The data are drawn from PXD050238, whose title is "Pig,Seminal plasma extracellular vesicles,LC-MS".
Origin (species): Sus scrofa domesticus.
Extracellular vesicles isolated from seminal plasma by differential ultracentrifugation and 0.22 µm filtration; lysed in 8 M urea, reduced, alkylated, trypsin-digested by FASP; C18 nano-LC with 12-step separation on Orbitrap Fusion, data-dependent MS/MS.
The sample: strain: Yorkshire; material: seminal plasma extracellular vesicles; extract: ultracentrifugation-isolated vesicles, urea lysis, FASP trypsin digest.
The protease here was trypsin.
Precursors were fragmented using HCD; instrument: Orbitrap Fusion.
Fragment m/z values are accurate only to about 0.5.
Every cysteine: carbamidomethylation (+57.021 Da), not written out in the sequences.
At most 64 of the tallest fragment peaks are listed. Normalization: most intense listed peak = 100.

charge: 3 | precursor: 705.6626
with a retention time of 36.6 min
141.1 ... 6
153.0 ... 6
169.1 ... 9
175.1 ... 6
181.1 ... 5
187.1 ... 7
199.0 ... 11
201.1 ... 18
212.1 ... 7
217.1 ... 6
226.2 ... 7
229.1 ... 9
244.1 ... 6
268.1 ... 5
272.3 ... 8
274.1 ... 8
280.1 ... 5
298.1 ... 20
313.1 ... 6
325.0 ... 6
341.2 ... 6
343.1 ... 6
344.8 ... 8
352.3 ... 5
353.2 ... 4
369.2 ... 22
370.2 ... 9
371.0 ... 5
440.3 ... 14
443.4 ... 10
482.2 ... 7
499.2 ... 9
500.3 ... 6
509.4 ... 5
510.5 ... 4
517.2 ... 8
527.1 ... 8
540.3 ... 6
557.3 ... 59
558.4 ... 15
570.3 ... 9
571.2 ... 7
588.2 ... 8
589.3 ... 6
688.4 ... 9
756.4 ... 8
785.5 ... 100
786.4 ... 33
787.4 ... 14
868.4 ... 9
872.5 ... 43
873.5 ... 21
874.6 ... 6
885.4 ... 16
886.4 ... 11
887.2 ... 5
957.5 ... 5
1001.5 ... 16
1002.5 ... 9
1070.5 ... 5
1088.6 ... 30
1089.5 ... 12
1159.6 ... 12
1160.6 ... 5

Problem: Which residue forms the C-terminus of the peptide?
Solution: Arginine [R].

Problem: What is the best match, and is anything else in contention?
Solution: ENSGEAPAEAASESPMPTLAR
ID confidence: 99%

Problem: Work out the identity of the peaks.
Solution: 175.1 = y(1); 226.2 = b(2)-H2O; 229.1 = y(2)-NH3; 244.1 = b(2); 313.1 = b(3)-H2O; 341.2 = y(3)-H2O; 344.8 = y(6)^2; 443.4 = b(9)^2 or y(4)-NH3; 499.2 = b(5)-H2O; 517.2 = b(5); 540.3 = y(5)-NH3; 557.3 = y(5); 558.4 = y(5) iso1; 570.3 = b(6)-H2O; 588.2 = b(6); 688.4 = y(6); 756.4 = b(8); 785.5 = y(7); 786.4 = y(7) iso1; 868.4 = b(9)-NH3; 872.5 = y(8); 873.5 = y(8) iso1; 885.4 = b(9); 886.4 = b(9) iso1; 1001.5 = y(9); 1002.5 = y(9) iso1; 1070.5 = y(10)-H2O; 1088.6 = y(10); 1089.5 = y(10) iso1; 1159.6 = y(11); 1160.6 = y(11) iso1

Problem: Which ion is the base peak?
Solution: Peak at m/z 785.5, assigned y(7): the last 7 residues (PMPTLAR), charge 1+.

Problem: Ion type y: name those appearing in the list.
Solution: y1, y5, y6, y7, y8, y9, y10 and y11.

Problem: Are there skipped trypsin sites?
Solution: Missed sites: 0.